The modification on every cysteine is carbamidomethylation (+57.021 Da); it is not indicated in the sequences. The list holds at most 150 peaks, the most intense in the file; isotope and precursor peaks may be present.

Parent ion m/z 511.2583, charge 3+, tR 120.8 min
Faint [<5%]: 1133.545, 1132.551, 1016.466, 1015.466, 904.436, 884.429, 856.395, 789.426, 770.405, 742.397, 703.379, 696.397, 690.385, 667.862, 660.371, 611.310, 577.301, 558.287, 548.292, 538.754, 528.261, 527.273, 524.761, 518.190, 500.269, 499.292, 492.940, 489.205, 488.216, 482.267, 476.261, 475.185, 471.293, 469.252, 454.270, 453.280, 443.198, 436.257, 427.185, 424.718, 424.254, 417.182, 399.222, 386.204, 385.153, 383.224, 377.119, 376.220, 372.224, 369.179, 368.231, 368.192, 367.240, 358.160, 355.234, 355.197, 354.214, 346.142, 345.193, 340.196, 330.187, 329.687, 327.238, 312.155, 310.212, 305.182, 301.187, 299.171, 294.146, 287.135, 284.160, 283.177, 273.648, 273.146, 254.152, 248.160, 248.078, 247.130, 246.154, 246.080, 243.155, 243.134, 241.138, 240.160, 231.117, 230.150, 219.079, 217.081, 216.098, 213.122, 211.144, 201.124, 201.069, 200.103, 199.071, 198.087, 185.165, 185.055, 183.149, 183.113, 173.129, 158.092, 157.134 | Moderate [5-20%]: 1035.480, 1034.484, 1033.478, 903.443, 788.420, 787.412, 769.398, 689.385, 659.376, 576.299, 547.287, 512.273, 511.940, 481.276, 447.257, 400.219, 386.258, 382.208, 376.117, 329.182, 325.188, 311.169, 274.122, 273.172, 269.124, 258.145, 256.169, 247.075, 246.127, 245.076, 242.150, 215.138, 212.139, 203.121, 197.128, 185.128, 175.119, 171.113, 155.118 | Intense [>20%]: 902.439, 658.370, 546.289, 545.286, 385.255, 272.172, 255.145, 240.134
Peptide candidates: {"GSIAAVMDELCLPR": "99%"}
Error: -0.2 ppm
Share of listed intensity explained: 77%
Cleavages seen: 11 of 13
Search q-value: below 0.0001
Source protein: C4-dicarboxylate transport transcriptional regulatory protein DctD (dctD-1, Q5LS76)
Position in protein: 413-426
Organism: Ruegeria pomeroyi
Order not fixed by the main ion series: G1-I3
Labelled peaks:
175.119  y1
272.172  y2
385.255  y3
545.286  y4
273.146  y4^2+
658.370  y5
787.412  y6
902.439  y7
1033.478  y8
1132.551  y9
258.145  b3
329.182  b4
400.219  b5
499.292  b6
158.092  y1-NH3
255.145  y2-NH3
368.231  y3-NH3
527.273  y4-H2O
528.261  y4-NH3
769.398  y6-H2O
884.429  y7-H2O
1015.466  y8-H2O
240.134  b3-H2O
311.169  b4-H2O
382.208  b5-H2O
481.276  b6-H2O
856.395  b9-H2O
230.150  a3
301.187  a4
372.224  a5
471.293  a6
157.134  IA-CO internal
171.113  AV internal
173.129  SI-CO internal
183.113  SI-H2O internal
183.149  LP-CO internal
185.128  IA internal
201.124  SI internal
203.121  VM-CO internal
211.144  LP internal
215.138  EL-CO internal
217.081  DE-CO internal
219.079  MD-CO internal
231.117  VM internal
242.150  AAV internal
243.134  EL internal
245.076  DE internal
246.127  LC-CO internal
247.075  MD internal
274.122  LC internal
346.142  VMD internal
355.234  IAAV internal
358.160  DEL internal
376.117  MDE internal
417.182  AVMD internal
475.185  VMDE internal
489.205  MDEL internal
518.190  DELC internal
241.138  b3-H2O isotope
243.155  AAV internal isotope
246.080  DE internal isotope
247.130  LC-CO internal isotope
248.078  MD internal isotope
273.648  y4^2+ isotope
330.187  b4 isotope
377.119  MDE internal isotope
386.258  y3 isotope
546.289  y4 isotope
547.287  y4 2nd isotope
548.292  y4 3rd isotope
659.376  y5 isotope
770.405  y6-H2O isotope
788.420  y6 isotope
789.426  y6 2nd isotope
903.443  y7 isotope
1016.466  y8-H2O isotope
1034.484  y8 isotope
1035.480  y8 2nd isotope
1133.545  y9 isotope

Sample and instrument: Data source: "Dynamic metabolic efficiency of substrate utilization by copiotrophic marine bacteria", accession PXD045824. Species in the dataset: Alteromonas macleodii and Ruegeria pomeroyi DSS-3. Recorded for this sample: strain: DSS-3; material: cells; medium: acetate. The enzyme used for digestion was trypsin. Analysis was carried out on Orbitrap Fusion.